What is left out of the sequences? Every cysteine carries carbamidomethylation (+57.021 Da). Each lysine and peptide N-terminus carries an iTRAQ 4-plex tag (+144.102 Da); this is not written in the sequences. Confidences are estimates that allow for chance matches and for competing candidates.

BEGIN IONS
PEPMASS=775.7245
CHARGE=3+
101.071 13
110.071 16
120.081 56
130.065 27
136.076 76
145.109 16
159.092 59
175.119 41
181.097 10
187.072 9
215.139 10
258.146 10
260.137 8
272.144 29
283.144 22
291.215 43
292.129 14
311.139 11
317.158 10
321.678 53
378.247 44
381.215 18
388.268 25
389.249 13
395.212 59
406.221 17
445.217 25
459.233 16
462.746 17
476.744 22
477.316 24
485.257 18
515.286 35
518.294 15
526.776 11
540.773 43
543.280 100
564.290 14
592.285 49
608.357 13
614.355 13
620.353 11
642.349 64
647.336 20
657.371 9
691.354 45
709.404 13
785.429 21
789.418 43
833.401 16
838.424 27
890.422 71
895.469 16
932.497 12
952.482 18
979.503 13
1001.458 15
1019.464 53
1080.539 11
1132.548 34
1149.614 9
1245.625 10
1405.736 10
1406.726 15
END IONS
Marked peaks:
| m/z | ion |
|---|---|
| 175.119 | y1 +R |
| 389.249 | y3 +TL |
| 518.294 | y4 +E |
| 647.336 | y5 +E |
| 833.401 | y7 +GE |
| 890.422 | y8 +G |
| 1019.464 | y9 +E |
| 1132.548 | y10 +L |
| 1245.625 | y11 +L |
| 406.221 | b2 +NF |
| 543.280 | b3 +H |
| 272.144 | b3(2+) |
| 642.349 | b4 +V |
| 321.678 | b4(2+) |
| 789.418 | b5 +F |
| 395.212 | b5(2+) |
| 952.482 | b6 +Y |
| 476.744 | b6(2+) |
| 1080.539 | b7 +Q |
| 540.773 | b7(2+) |
| 1001.458 | y9-H2O |
| 515.286 | a3 |
| 614.355 | a4 |
| 187.072 | int. EG |
| 215.139 | int. TL |
| 283.144 | int. FY-CO |
| 292.129 | int. YQ |
| 311.139 | int. FY |
| 101.071 | Imm-Q |
| 110.071 | Imm-H |
| 120.081 | Imm-F |
| 136.076 | Imm-Y |
| 145.109 | tag ion |
Likeliest peptide: NFHVFYQLLEGGEEETLR
Certainty: 0.99
Molecular formula: C103[13C]3H157N26[15N]O32; Intensity explained: 62%; Bonds covered: 14 of 17; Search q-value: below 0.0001; Observed mass: 2324.152 Da; Residues whose order the peaks leave open: N1-F2, G12-E13, T16-L17

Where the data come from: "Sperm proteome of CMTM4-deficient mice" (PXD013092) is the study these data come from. Species: Mus musculus. Recorded for this sample: material: sperm; itraq mix: Cmtm4 knockout and wild type. The peptides come from proteins digested with trypsin. Instrument for these spectra: Q Exactive.